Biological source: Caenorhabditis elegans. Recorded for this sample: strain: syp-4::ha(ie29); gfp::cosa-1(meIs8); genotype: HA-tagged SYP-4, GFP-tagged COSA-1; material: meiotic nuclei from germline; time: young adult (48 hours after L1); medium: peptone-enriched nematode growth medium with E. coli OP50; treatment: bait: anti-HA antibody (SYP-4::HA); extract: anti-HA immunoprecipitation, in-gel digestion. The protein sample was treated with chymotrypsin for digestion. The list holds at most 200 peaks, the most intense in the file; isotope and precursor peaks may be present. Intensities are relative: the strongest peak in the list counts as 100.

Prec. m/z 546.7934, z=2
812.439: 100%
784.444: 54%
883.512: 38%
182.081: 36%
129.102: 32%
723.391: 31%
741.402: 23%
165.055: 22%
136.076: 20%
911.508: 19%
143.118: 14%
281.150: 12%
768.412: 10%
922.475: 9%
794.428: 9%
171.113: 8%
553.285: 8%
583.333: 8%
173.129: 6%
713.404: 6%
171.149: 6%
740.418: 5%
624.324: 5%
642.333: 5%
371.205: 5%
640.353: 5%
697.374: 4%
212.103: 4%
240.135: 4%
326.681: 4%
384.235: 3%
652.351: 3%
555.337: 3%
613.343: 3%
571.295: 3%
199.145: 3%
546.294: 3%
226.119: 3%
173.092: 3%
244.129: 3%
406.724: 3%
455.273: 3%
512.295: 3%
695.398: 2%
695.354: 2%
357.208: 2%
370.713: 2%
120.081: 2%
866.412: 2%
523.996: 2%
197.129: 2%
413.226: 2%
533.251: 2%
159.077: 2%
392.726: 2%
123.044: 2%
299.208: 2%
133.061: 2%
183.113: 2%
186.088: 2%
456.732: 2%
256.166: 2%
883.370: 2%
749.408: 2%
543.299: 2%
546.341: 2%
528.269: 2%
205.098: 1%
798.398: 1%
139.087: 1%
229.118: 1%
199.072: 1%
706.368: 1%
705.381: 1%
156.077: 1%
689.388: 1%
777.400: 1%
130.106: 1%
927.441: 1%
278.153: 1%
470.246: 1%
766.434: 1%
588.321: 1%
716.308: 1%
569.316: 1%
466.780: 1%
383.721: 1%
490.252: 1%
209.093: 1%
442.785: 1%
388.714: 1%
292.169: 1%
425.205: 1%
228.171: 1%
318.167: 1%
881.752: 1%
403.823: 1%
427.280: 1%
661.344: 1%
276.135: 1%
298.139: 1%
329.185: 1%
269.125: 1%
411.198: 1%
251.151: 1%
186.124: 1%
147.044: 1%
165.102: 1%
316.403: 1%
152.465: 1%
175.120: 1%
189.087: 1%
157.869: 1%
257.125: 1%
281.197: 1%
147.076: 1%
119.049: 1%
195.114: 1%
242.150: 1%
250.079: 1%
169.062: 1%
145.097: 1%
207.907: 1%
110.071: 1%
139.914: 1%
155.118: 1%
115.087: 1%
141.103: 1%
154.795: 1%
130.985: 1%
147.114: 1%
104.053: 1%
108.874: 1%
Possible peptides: {"AVGRAQGTAVY": "99%"}
Formula: C47H77N15O15
Theoretical neutral mass: 1091.5724 Da
Precursor error: -0.1 ppm
Explained intensity: 63%
Backbone bonds with an ion: 8 of 10
Precursor neutral mass: 1091.572 Da
Peptide ends: one end was not made by the enzyme
Residues the ladder does not order: A1-V2, G3-R4
Fragment ions: 136.076 -> immonium Y, 143.118 -> a_2, 145.097 -> internal-TA-CO, 159.077 -> internal-GT, 171.113 -> b_2, 173.092 -> internal-TA, 182.081 -> y_1, 186.088 -> internal-QG, 257.125 -> internal-AQG, 281.150 -> y_2, 292.169 -> b_6^2+, 329.185 -> internal-GTAV, 371.205 -> b_8^2+, 384.235 -> b_4, 406.724 -> b_9^2+, 413.226 -> internal-GRAQ, 427.280 -> a_5, 455.273 -> b_5, 555.337 -> a_6, 583.333 -> b_6, 640.353 -> b_7, 713.404 -> a_8, 723.391 -> b_8-H2O, 741.402 -> b_8, 784.444 -> a_9, 794.428 -> b_9-H2O, 812.439 -> b_9, 883.512 -> a_10, 911.508 -> b_10, 922.475 -> y_9